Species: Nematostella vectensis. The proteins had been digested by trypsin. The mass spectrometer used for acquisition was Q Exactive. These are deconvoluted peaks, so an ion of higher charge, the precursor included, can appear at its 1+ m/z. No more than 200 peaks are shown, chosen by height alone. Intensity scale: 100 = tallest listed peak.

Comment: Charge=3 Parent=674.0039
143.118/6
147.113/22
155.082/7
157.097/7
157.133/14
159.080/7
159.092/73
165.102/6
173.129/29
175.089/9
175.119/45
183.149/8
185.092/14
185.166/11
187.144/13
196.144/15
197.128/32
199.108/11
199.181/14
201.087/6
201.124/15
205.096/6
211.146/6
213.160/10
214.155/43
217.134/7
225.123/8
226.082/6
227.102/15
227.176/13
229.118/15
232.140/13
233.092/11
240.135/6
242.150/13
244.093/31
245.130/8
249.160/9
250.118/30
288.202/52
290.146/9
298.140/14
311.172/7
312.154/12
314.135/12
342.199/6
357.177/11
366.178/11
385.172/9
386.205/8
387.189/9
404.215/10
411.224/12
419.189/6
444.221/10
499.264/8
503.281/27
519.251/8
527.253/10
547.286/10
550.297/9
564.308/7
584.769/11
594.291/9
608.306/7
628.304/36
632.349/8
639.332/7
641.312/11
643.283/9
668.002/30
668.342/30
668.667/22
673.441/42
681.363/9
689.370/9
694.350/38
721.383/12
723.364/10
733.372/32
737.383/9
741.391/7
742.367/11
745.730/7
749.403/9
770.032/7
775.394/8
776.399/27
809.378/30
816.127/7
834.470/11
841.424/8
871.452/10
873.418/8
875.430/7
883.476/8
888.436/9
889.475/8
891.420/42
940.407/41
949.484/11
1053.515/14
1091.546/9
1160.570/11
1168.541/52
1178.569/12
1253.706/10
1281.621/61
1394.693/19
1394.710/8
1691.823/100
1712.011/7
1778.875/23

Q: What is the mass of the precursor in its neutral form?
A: (m/z − 1.00728) × 3 = 2018.990 Da.

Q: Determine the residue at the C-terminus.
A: Arginine, R.

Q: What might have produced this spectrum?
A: QISPEAILDIMDFKEDR
Probability correct: 0.99
Not ruled out: none

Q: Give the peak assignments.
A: y14 at 1691.823, y10 at 1281.621, y9 at 1168.541, y1 at 175.119, a2 at 214.155, y7 at 940.407, y5 at 694.350, y12++ at 733.372, y6 at 809.378, prec-H2O+++ iso1 at 668.342, prec-H2O+++ at 668.002, y15 at 1778.875, y11 at 1394.693, y8 at 1053.515, int(PEA) at 298.140, b2 at 242.150, int(PEAI) at 411.224, int(SPE) at 314.135, b7-H2O at 721.383, b3-NH3 at 312.154, y10++ at 641.312, b9-H2O at 949.484, y9++ at 584.769, b8-H2O at 834.470, y8++ at 527.253, y4 at 547.286, int(SPEA) at 385.172, y2 at 290.146, b2-NH3 at 225.123, b3-H2O at 311.172, b6-H2O at 608.306, int(PEAILD) at 639.332, y3 at 419.189

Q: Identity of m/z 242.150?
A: m/z 242.150 is b2: the first 2 residues (QI), charge 1+.

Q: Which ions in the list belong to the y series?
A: y1, y2, y3, y4, y5, y6, y7, y8, y9, y10, y11, y12, y14 and y15.

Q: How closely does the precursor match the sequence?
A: Computed m/z 674.0067, giving -4.2 ppm error.

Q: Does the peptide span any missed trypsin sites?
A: 1, after K14.